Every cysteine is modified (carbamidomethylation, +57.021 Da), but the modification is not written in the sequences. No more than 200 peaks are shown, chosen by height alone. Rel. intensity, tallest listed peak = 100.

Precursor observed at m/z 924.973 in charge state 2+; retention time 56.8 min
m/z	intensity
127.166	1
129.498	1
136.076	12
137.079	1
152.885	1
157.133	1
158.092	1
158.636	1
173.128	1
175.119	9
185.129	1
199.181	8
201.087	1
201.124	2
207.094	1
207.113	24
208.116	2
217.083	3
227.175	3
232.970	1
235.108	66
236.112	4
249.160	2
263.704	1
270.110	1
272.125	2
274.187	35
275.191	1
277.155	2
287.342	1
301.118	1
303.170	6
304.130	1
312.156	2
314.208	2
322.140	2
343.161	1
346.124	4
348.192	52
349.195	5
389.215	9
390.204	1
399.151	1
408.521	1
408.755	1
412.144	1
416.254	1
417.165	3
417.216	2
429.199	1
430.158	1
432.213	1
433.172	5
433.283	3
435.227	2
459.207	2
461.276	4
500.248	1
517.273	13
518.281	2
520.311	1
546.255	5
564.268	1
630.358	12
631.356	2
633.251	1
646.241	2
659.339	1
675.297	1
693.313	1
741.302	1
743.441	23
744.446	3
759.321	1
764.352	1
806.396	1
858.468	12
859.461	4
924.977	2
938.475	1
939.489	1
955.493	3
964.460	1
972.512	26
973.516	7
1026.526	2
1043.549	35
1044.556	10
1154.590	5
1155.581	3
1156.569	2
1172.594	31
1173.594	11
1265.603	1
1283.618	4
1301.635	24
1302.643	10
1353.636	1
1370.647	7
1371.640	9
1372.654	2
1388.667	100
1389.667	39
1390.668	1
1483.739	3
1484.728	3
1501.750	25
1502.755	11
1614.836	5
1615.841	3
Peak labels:
175.12	y1 +R
274.19	y2 +V
389.22	y3 +D
517.27	y4 +Q
630.36	y5 +L
743.44	y6 +L
858.47	y7 +D
972.51	y8 +N
1043.55	y9 +A
1172.59	y10 +E
1301.64	y11 +E
1388.67	y12 +S
1501.75	y13 +I
1614.84	y14 +L
235.11	b2 +AY
348.19	b3 +L
461.28	b4 +I
806.40	b7 +SEE
158.09	y1-NH3
500.25	y4-NH3
955.49	y8-NH3
1026.53	y9-NH3
1154.59	y10-H2O
1283.62	y11-H2O
1370.65	y12-H2O
1371.64	y12-NH3
1483.74	y13-H2O
1484.73	y13-NH3
659.34	b6-H2O
207.11	a2
433.28	a4
924.98	precursor 2+
173.13	int IS-CO
199.18	int LI-CO
201.09	int EA
201.12	int IS
217.08	int SE
227.18	int LI
249.16	int YL-CO
277.16	int YL
314.21	int LIS
343.16	int NDL
346.12	int SEE
417.17	int SEEA
430.16	int EAND
459.21	int ISEE
136.08	Y immonium
137.08	Y immonium isotope
208.12	a2 isotope
236.11	b2 isotope
275.19	y2 isotope
349.20	b3 isotope
518.28	y4 isotope
631.36	y5 isotope
744.45	y6 isotope
973.52	y8 isotope
1044.56	y9 isotope
1173.59	y10 isotope
1302.64	y11 isotope
1372.65	y12-NH3 isotope
1389.67	y12 isotope
1390.67	y12 2nd isotope
1502.76	y13 isotope
1615.84	y14 isotope
Sequence: AYLISEEANDLLQDVR (99%)
PTMs: none; Bonds covered: 14 of 15; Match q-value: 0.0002; Protein: Acyl-CoA dehydrogenase, C-terminal domain protein (ANACAC_01346, B0MCQ4); Position in protein: 2-17; Measured neutral mass: 1847.931 Da

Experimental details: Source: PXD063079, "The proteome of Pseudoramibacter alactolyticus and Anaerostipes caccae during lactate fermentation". The study's record names Anaerostipes caccae and Pseudoramibacter alactolyticus. The sample: material: cells; time: mid-exponential phase. Digestion enzyme: trypsin. Run on Q Exactive, fragmented with HCD.